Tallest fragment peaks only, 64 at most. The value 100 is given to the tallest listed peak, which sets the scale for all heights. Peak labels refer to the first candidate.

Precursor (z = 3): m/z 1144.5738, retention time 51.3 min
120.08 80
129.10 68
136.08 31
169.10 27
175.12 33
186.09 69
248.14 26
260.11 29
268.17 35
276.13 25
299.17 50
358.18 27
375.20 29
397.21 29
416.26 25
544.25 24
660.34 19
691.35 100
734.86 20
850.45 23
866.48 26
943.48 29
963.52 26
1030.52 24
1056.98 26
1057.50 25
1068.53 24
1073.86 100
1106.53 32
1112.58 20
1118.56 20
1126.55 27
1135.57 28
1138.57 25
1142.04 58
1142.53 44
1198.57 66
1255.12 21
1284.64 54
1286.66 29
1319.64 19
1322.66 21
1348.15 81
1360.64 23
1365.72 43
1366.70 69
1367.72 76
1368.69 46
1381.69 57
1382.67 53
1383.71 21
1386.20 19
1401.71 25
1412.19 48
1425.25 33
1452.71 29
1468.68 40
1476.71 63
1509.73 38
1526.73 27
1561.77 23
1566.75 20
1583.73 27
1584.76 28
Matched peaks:
- 175.12: y1 +R
- 1056.98: y19++
- 1106.53: y20++ +V
- 1142.04: y21++ +A
- 1198.57: y22++ +L
- 1255.12: y23++ +L
- 1319.64: y24++ +E
- 1348.15: y25++ +G
- 1412.19: y26++ +Q
- 1476.71: y27++ +E
- 1561.77: y29++ +AV
- 1073.86: y30+++ +P
- 1138.57: precursor-H2O+++
- 268.17: internal PAV
- 397.21: internal PAVE
- 120.08: imm(F)
- 136.08: imm(Y)
Proposed sequence: VLPAVEQGELLAVFSAGAYGFSMSSQYNSRPR, highly likely
Mods: none; Mass error: +0.5 ppm; Bond coverage: 12 of 31; Organism: Nitratidesulfovibrio vulgaris; Order not fixed by the main ion series: V1-L2, A4-V5, F14-P31
Probable second peptide in the scan: QFVADVNWGDLDFLLIDSPPGTGDEHMTVLK, 3+, precursor 1143.90. Ions: b2 276.13, b3 375.20, b6 660.34, y12 1284.64, y15 1583.73

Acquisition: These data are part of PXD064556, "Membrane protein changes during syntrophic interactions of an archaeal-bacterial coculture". Species listed for the study: Nitratidesulfovibrio vulgaris str. Hildenborough and Methanococcus maripaludis S2. Sample details: material: whole cells; medium: CCMA medium, anaerobic, 37 °C; time: stationary phase. Proteins were proteolysed with trypsin. Spectra were recorded on Orbitrap Exploris 480 using HCD fragmentation.